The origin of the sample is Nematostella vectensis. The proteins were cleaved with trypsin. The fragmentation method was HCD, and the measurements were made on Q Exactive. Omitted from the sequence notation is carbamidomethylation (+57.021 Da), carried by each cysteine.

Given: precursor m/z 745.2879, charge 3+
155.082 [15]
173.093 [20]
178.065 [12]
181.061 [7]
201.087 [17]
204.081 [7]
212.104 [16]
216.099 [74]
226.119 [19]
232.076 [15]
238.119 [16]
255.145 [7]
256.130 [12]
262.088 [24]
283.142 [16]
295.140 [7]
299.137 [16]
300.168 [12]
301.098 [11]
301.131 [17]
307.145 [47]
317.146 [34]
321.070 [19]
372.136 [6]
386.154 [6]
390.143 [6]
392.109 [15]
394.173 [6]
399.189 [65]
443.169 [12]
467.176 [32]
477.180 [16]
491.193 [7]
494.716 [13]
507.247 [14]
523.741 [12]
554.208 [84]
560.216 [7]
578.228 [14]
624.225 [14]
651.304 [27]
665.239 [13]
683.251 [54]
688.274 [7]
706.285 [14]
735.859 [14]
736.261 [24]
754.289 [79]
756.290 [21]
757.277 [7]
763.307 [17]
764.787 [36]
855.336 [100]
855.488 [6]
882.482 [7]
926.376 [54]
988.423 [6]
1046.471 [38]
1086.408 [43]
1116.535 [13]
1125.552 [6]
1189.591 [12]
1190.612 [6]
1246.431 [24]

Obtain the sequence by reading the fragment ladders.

Since the precursor at m/z 745.2879 has charge 3+, its neutral mass is 2232.842 Da.

We read the y series from the C-terminus, starting from water plus a proton (19.018):
y2 307.145: +288.127 = a gap consistent with C(+57.02) + K
y3 467.176: +160.031 = C(+57.02)
y4 554.208: +87.032 = S
y5 683.251: +129.043 = E
y6 754.289: +71.038 = A
y7 855.336: +101.047 = T
y8 926.376: +71.040 = A
y9 1086.408: +160.032 = C(+57.02)
y10 1246.431: +160.023 = C(+57.02)
Last y -> MH+ (whole peptide): 987.42 = a gap, not read here

b series, reading in from the N-terminus, initial value a proton (1.007):
b2 216.099: +215.092 = a gap consistent with N + T, or Q + S
b3 317.146: +101.047 = T
b4 477.180: +160.034 = C(+57.02)
b5 578.228: +101.048 = T
b6 706.285: +128.057 = Q
b7 763.307: +57.022 = G
b(n) 988.423: +225.116 = a gap consistent with P + Q

Combined: {215.092}TCTQG{225.116}CCATAESC{288.127}. These steps give only the mass of each gap.

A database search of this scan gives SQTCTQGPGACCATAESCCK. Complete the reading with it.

Gap 215.092 -> SQ (215.091)
Gap 225.116 -> PGA (225.111)
Gap 288.127 -> C[Carbamidomethyl]K (288.126)
Its calculated mass is 2232.833 Da, and the precursor gives 2232.842.

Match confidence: very strong
Explained peaks:
mz,ion
307.145,y2
467.176,y3
554.208,y4
683.251,y5
754.289,y6
855.336,y7
926.376,y8
1086.408,y9
1246.431,y10
764.787,y14^2+
216.099,b2
317.146,b3
477.180,b4
578.228,b5
706.285,b6
763.307,b7
988.423,b10
665.239,y5-18
299.137,b3-18
560.216,b5-18
688.274,b6-18
155.082,int GP
173.093,int AT
201.087,int AE
204.081,int AC-28
212.104,int GPG
226.119,int PGA
232.076,int AC
262.088,int TC
283.142,int QGP
321.070,int CC
372.136,int QTC-18
386.154,int PGAC
390.143,int QTC
392.109,int ACC
491.193,int QTCT